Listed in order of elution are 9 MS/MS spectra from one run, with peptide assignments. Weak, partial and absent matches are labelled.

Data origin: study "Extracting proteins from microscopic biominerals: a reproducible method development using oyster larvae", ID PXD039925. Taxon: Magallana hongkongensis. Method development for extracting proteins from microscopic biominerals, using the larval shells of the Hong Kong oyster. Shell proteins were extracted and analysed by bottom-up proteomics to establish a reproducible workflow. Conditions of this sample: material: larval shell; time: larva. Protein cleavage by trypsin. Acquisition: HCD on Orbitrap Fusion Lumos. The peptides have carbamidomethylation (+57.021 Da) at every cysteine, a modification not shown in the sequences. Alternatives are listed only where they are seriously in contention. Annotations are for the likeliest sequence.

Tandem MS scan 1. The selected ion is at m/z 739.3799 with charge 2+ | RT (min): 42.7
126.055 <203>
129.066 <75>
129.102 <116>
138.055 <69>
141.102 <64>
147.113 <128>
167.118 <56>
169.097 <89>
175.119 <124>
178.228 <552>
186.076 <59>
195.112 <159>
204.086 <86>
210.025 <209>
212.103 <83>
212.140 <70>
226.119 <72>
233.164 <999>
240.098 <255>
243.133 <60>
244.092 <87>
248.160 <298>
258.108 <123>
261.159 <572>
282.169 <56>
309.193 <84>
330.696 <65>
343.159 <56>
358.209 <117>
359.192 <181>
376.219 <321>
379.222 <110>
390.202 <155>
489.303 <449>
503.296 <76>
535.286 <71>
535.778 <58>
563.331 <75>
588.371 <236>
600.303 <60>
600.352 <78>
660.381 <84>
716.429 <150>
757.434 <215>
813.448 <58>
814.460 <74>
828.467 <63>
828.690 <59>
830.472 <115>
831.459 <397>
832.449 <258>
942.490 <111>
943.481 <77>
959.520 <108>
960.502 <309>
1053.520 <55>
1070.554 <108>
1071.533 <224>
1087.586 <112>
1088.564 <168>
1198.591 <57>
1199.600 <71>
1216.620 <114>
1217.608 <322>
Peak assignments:
ion	m/z
y1-H2O	129.10
y1	147.11
a2	233.16
internal EQ-H2O	240.10
internal LE	243.13
internal N(deam)Q	244.09
y2	248.16
internal EQ	258.11
b2	261.16
internal N(deam)QV	343.16
y3-H2O	358.21
y3-NH3	359.19
y3	376.22
b3	390.20
y4	489.30
y9-H2O++	535.78
y5	588.37
y10-H2O++	600.30
y6	716.43
y7-H2O	813.45
y7	831.46
y8-H2O	942.49
y8-NH3	943.48
y8	960.50
y9-H2O	1070.55
y9-NH3	1071.53
y9	1088.56
y10-H2O	1199.60
y10	1217.61
Peptide call: FLEQQ(deam)N(deam)QVLQTK, fairly high, 85%; alternatively FLEQ(deam)QN(deam)QVLQTK, very low, 5%
Monoisotopic mass: 1476.7460 Da

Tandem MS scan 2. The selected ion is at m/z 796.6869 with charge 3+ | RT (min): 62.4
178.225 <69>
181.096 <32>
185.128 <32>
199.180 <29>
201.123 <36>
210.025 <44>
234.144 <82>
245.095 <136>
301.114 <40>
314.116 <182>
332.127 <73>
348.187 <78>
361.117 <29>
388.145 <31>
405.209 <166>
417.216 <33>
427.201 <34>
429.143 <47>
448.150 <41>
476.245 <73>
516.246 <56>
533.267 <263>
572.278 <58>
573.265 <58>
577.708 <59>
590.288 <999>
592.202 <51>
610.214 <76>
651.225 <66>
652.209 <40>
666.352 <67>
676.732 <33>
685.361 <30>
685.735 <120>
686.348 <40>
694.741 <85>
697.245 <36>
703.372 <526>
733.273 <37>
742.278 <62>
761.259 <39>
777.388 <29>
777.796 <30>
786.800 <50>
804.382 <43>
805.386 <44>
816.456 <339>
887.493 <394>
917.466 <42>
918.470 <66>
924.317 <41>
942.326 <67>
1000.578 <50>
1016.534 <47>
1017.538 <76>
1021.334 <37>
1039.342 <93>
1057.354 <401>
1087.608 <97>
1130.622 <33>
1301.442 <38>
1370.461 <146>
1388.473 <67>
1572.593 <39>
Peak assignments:
ion	m/z
internal LA	185.13
internal SL	201.12
y2	234.14
internal PM(ox)	245.10
internal PM(ox)S-H2O	314.12
internal PM(ox)S	332.13
y3	348.19
internal GGMD	361.12
y4	405.21
y5	476.25
internal PM(ox)SLA	516.25
y6	533.27
y7-H2O	572.28
y7-NH3	573.27
y7	590.29
b7-H2O	592.20
b7	610.21
y14++	666.35
y8-H2O	685.36
y8-NH3	686.35
b8	697.25
y8	703.37
y9	816.46
y10	887.49
b11-H2O	924.32
b11	942.33
y11	1000.58
b12-H2O	1039.34
b12	1057.35
y12	1087.61
b14	1301.44
b15-H2O	1370.46
b15	1388.47
b17	1572.59
Peptide call: GSASSGM(diox)SGGMDPM(ox)SLALLGGAGNSK, fairly high, 85%
Monoisotopic mass: 2387.0403 Da

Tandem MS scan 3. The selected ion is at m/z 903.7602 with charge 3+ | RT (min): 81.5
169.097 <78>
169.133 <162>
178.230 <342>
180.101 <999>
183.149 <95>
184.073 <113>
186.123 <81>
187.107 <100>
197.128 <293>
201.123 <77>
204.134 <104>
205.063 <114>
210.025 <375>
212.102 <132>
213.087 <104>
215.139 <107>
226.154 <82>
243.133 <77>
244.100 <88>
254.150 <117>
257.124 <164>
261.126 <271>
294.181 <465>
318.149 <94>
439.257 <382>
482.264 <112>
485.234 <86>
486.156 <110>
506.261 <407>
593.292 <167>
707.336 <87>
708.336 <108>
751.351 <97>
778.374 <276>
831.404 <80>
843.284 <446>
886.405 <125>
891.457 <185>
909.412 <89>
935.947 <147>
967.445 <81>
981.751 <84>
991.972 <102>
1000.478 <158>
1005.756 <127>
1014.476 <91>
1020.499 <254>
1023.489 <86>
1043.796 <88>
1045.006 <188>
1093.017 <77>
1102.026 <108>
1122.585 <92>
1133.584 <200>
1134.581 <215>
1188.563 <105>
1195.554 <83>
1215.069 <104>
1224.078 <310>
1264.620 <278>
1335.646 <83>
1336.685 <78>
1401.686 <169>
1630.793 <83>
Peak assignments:
ion	m/z
b2-CH4SO	197.13
b3-CH4SO	254.15
b2	261.13
y2	294.18
b3	318.15
y4	506.26
y5	593.29
y6	707.34
y6 iso1	708.34
y7	778.37
y8	891.46
y16-NH3++	935.95
b18-H2O++	991.97
y9	1020.50
y19-NH3++	1093.02
y10	1133.58
y10 iso1	1134.58
y21++	1195.55
y22-H2O++	1215.07
y22++	1224.08
y11	1264.62
y12	1401.69
Peptide call: LM(ox)GSTN(deam)AQQMNLHMIEIANSPDFK via the M+2 peak, very low, 35%; alternatively LM(ox)GSTNAQQMN(deam)LHMIEIANSPDFK via the M+2 peak, very low, 25%; alternatively LM(ox)GSTNAQQMNLHMIEIANSPDFK via the M+3 peak, very low, 15%; alternatively LM(ox)GSTNAQQ(deam)MNLHMIEIANSPDFK via the M+2 peak, very low, 10%

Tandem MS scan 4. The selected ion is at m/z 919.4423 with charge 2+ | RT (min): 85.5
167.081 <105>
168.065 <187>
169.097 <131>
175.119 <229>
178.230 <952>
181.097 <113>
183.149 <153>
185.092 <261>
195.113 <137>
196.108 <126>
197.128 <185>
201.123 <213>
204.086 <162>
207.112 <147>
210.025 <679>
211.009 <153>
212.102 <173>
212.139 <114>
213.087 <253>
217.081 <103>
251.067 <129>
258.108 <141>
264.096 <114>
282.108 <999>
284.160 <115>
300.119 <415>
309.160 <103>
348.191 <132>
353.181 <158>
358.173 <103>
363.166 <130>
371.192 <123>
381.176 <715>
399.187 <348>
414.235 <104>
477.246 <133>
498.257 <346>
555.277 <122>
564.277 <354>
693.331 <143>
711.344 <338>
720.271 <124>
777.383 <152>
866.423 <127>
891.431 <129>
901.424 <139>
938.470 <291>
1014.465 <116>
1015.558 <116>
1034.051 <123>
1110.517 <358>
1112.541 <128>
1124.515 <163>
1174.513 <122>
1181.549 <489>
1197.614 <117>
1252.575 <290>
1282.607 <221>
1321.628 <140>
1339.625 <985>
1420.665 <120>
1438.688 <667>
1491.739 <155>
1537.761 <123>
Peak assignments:
ion	m/z
a2	185.09
b2	213.09
b3-H2O	282.11
internal PSV	284.16
b3	300.12
internal IFS	348.19
a4	371.19
b4-H2O	381.18
b4	399.19
y4	477.25
b5	498.26
b6	555.28
y5	564.28
y6-H2O	693.33
y6	711.34
y8	938.47
y10	1110.52
y11	1181.55
y12	1282.61
y13	1339.63
y14	1438.69
y15	1537.76
Peptide call: DPSVVGTAGDNIFSGSWK via the M+1 peak, high, 99%
Monoisotopic mass: 1835.8690 Da
Protein match: Uncharacterized protein (A0A8W8KSL7)

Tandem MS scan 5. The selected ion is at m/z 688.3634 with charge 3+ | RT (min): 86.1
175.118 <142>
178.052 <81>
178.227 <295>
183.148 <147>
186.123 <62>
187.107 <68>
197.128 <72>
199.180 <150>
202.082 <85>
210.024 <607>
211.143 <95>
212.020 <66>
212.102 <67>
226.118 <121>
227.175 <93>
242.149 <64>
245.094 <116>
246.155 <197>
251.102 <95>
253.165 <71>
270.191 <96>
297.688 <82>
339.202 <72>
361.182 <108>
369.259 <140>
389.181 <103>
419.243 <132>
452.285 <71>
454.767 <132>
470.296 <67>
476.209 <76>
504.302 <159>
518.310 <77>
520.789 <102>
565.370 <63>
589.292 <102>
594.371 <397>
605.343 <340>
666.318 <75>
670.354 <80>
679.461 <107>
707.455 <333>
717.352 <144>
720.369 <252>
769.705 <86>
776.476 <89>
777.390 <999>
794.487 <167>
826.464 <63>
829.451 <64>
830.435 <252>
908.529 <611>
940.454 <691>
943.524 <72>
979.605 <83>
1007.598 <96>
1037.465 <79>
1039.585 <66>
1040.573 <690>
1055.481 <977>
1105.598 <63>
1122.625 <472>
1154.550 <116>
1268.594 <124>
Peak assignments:
ion	m/z
y1	175.12
internal SV	187.11
internal VP	197.13
internal SN	202.08
internal PQ	226.12
internal QL	242.15
b2-NH3	253.17
b2	270.19
b5++	297.69
internal PQL	339.20
b3	369.26
y3	419.24
b8++	454.77
b9++	504.30
y4	518.31
b5	594.37
y5	605.34
a6	679.46
b6	707.46
y6	720.37
b7-H2O	776.48
y7	777.39
b7	794.49
b8	908.53
y8	940.45
a9	979.61
b9	1007.60
y9-H2O	1037.47
y9	1055.48
b10-NH3	1105.60
b10	1122.63
y10	1154.55
y11	1268.59
Peptide call: LRVPQLSNVDYGDSVMLR via the M+1 peak, high, 99%
Monoisotopic mass: 2061.0677 Da

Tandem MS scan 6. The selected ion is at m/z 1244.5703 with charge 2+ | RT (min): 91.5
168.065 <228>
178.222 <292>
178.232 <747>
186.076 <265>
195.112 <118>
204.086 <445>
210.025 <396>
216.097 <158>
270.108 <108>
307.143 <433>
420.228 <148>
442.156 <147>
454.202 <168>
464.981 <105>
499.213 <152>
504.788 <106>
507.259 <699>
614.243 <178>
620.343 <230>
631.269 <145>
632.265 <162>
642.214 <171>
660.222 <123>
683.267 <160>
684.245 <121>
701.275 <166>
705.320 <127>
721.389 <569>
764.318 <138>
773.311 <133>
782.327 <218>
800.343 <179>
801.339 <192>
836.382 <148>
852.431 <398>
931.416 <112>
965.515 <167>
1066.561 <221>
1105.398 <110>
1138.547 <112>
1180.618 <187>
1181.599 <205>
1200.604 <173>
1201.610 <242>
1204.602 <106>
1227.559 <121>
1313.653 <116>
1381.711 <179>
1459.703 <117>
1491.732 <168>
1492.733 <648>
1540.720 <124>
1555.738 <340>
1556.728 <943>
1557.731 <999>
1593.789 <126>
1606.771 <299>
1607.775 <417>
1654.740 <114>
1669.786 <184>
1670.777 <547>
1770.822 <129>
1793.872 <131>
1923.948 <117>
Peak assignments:
ion	m/z
y2	307.14
y3	420.23
y4	507.26
b6-NH3	614.24
y5	620.34
b6	631.27
b7-NH3	701.28
y6	721.39
b8-NH3	800.34
b8-NH3 iso1	801.34
y7	852.43
b9	931.42
y8	965.52
y9	1066.56
y13-CH4SO	1491.73
y13-CH4SO iso1	1492.73
y13	1555.74
y13 iso1	1556.73
y13 iso2	1557.73
y14	1669.79
y14 iso1	1670.78
Peptide call: ATQDNTSVNPM(ox)MNTLMTLSLCK via the M+2 peak, very low, 35%; alternatively ATQDNTSVNPM(ox)MN(deam)TLMTLSLCK via the M+1 peak, very low, 30%; alternatively ATQDNTSVNPMM(ox)NTLMTLSLCK via the M+2 peak, very low, 25%

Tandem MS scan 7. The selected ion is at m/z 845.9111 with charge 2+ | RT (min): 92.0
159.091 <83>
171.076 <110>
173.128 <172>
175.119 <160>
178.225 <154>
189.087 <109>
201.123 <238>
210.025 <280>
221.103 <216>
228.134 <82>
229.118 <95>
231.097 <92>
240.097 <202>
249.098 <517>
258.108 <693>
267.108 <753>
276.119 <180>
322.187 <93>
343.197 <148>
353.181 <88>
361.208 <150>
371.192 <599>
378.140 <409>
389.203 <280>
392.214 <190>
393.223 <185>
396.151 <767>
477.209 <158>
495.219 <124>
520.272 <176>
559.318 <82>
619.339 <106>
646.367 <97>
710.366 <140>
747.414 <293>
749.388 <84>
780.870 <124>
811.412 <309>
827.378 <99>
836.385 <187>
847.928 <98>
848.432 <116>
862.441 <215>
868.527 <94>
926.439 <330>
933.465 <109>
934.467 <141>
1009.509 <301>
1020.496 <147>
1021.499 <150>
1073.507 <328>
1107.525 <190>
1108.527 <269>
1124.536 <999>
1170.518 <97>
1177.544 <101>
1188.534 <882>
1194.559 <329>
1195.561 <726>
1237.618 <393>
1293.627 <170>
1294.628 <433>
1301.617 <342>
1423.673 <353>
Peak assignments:
ion	m/z
b2-H2O	171.08
y1	175.12
b2	189.09
b3-H2O	258.11
b3	276.12
y2	322.19
a4	361.21
b4-H2O	371.19
b4	389.20
y3	393.22
y6-CH4SO	646.37
y6	710.37
y7-CH4SO	747.41
y7	811.41
y8-CH4SO	862.44
y8	926.44
y9-CH4SO	1009.51
y9	1073.51
y10-CH4SO	1124.54
y10-H2O	1170.52
y10	1188.53
y11-CH4SO	1237.62
y11	1301.62
Peptide call: STSLIDFDTGM(ox)IAFR via the M+1 peak, high, 99%
Monoisotopic mass: 1688.8080 Da
Protein match: Uncharacterized protein (A0A8W8KGJ0)

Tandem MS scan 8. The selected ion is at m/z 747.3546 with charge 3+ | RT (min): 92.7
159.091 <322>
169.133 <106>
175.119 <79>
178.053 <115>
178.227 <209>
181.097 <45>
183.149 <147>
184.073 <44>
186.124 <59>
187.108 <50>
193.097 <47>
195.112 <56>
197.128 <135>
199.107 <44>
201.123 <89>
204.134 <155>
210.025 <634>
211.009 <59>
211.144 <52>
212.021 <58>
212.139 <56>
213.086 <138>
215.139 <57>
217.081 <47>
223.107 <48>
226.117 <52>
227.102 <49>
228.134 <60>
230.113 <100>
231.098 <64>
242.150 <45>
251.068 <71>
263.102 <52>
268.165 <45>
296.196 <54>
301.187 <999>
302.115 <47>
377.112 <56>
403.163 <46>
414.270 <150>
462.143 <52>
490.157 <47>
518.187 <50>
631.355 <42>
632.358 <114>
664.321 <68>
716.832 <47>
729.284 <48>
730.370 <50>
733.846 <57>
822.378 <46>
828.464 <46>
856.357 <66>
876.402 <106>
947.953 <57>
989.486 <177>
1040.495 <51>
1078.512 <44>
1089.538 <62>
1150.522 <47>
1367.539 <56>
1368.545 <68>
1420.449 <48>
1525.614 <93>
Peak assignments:
ion	m/z
W immonium	159.09
y2-H2O	186.12
y2-NH3	187.11
y2	204.13
internal IPG	268.17
y3	301.19
internal TCD	377.11
y4	414.27
internal CDW	462.14
b5	664.32
y7	828.46
b13++	856.36
b7	876.40
b8	989.49
y16++	1040.50
y9	1089.54
b12	1525.61
Peptide call: GTWYRPDICTCDWIIPGK via the M+2 peak, high, 99%
Monoisotopic mass: 2237.0398 Da

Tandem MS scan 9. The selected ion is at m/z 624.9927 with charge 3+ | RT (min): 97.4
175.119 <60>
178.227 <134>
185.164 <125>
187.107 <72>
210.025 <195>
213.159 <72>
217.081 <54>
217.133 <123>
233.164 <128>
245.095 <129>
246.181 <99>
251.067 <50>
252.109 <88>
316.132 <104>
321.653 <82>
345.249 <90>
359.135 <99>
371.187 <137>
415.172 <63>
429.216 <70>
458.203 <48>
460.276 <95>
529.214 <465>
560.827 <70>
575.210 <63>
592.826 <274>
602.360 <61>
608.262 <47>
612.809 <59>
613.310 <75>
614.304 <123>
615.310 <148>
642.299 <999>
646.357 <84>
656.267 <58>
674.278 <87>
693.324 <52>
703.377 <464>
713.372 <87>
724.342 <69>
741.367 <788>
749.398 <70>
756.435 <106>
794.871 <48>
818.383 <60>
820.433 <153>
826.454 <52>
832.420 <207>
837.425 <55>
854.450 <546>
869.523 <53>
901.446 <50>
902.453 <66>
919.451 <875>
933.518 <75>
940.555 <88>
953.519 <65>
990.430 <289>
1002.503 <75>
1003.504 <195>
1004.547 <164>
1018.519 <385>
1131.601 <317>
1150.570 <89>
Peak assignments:
ion	m/z
internal IV-CO	185.16
internal VS	187.11
internal IV	213.16
internal SE	217.08
y2	246.18
b2	252.11
b5++	321.65
y3	345.25
internal GWD	359.14
b6++	371.19
b3	415.17
internal GWDV	458.20
y4	460.28
b4	529.21
a5	614.30
a5 iso1	615.31
b5	642.30
y5	646.36
y6	703.38
a6	713.37
b6-NH3	724.34
b6	741.37
a7	826.45
y7	832.42
b7-NH3	837.43
b7	854.45
y8-H2O	901.45
y8-H2O iso1	902.45
y8	919.45
b8	953.52
y9	1018.52
y10	1131.60
Peptide call: HNYNIVLVSEGWDVVK via the M+1 peak, high, 99%
Monoisotopic mass: 1870.9577 Da
Protein match: Uncharacterized protein (A0A8W8LAI1)